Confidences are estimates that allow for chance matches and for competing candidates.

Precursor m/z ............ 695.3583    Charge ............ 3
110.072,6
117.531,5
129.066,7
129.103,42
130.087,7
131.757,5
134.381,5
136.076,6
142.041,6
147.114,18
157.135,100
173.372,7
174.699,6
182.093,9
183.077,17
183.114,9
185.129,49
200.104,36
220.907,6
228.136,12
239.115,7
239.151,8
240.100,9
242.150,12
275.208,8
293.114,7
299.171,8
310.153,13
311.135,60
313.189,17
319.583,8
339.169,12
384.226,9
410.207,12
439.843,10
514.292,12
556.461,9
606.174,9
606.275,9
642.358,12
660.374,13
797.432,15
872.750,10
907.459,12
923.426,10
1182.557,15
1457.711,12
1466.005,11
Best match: ALQAQVQ[+0.9840]YQQQHEQQKK (0.20) or ALQAQVQYQQ[+0.9840]QHEQQKK (0.20) or ALQAQVQYQ[+0.9840]QQHEQQKK (0.20) or ALQAQVQYQQQ[+0.9840]HEQQKK (0.15)
These differ only in where the modification sits.
Neutral mass: 2083.053 Da
Peaks accounted for (best match): 147.114: y1 | 275.208: y2 | 660.374: y5 | 797.432: y6 | 185.129: b2 | 313.189: b3 | 384.226: b4 | 129.103: y1-H2O | 130.087: y1-NH3 | 642.358: y5-H2O | 157.135: a2 | 200.104: QA internal | 228.136: QV internal | 242.150: LQ internal | 293.114: Q[+0.9840]Y internal | 299.171: AQV internal | 110.072: Imm-H | 136.076: Imm-Y

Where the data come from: Material from Homo sapiens was analysed. Proteolysis: trypsin. Fragmentation | HCD.